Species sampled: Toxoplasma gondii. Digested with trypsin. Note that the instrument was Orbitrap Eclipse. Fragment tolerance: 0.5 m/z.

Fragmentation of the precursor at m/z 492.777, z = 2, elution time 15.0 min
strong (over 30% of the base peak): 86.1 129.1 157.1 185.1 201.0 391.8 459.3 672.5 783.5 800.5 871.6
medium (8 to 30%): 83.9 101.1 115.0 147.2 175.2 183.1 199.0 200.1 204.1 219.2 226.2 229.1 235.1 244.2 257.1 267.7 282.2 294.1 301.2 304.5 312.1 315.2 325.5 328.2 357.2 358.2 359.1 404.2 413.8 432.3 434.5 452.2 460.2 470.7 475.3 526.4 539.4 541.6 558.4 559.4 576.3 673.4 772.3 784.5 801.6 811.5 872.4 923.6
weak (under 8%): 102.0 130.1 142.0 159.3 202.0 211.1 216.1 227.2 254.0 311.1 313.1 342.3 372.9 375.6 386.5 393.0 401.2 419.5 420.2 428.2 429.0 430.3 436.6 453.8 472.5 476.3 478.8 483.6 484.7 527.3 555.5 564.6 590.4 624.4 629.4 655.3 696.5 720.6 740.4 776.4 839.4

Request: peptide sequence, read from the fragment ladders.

Precursor m/z 492.777 at 2+ works out to 983.539 Da neutral mass.

y ladder, starting at 19.018 for water plus a proton, read from the C-terminus:
y1 147.2: +128.2 = K/Q
y2 244.2: +97.0 = P
y3 301.2: +57.0 = G
y4 358.2: +57.0 = G
y5 459.3: +101.1 = T
y6 558.4: +99.1 = V
y7 672.5: +114.1 = N
y8 800.5: +128.0 = K/Q
y9 871.6: +71.1 = A
MH+ - last y ion: 112.9 = L/I

b ions in order from the N-terminus, measured from a proton (1.007):
b2 185.1: +184.1 = maybe A + L/I, or P + S; order not shown
b(n) 526.4: +341.3 = unidentified residues

The peptide in the match is LAQNVTGGPK, at 983.540 Da by calculation. Caveat: nothing in these steps tells L from I or K from Q.

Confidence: confident
What each peak is: 129.1 y1-H2O | 147.2 y1 | 157.1 a2 | 185.1 b2 | 226.2 y2-H2O | 244.2 y2 | 301.2 y3 | 358.2 y4 | 459.3 y5 | 526.4 b5 | 558.4 y6 | 655.3 y7-NH3 | 672.5 y7 | 673.4 y7 iso1 | 783.5 y8-NH3 | 784.5 y8-NH3 iso1 | 800.5 y8 | 801.6 y8 iso1 | 871.6 y9 | 872.4 y9 iso1